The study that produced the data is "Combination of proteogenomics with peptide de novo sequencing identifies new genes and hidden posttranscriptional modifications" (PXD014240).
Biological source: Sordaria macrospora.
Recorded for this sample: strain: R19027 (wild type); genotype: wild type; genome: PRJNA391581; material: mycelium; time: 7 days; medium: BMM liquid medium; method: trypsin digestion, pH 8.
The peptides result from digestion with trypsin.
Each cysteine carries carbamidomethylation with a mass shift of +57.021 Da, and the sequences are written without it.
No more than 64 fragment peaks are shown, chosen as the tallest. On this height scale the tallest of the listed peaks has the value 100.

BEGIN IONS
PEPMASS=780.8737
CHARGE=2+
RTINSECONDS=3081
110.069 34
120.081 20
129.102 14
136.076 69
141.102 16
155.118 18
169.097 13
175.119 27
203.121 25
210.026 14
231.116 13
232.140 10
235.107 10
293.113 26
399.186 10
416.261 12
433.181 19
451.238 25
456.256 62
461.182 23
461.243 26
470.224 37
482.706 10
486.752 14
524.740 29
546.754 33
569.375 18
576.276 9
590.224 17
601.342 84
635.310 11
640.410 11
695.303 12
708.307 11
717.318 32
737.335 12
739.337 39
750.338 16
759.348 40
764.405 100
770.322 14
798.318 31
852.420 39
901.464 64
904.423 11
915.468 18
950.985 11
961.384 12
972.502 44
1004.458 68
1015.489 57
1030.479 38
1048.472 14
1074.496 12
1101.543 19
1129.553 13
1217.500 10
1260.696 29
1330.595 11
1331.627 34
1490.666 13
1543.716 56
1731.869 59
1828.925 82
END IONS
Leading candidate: VMSDIYIYDAQSR
Confidence: secure
Calculated mass: 1559.7290 Da; Mass error: +2.5 ppm; From protein: Ral2 protein (SMACR_07436, A0A8S8ZMW1); Protein's organism: Sordaria macrospora; Precursor neutral mass: 1559.733 Da; Order not shown by the fragments: V1-M2, S3-D4, A10-S12
Assignments:
* 136.076 = imm(Y)
* 1015.489 = y8+
* 852.420 = y7+
* 739.337 = y6+
* 175.119 = y1+
* 461.243 = y4+
* 203.121 = a2+
* 433.181 = b4+
* 231.116 = b2+
* 576.276 = y5+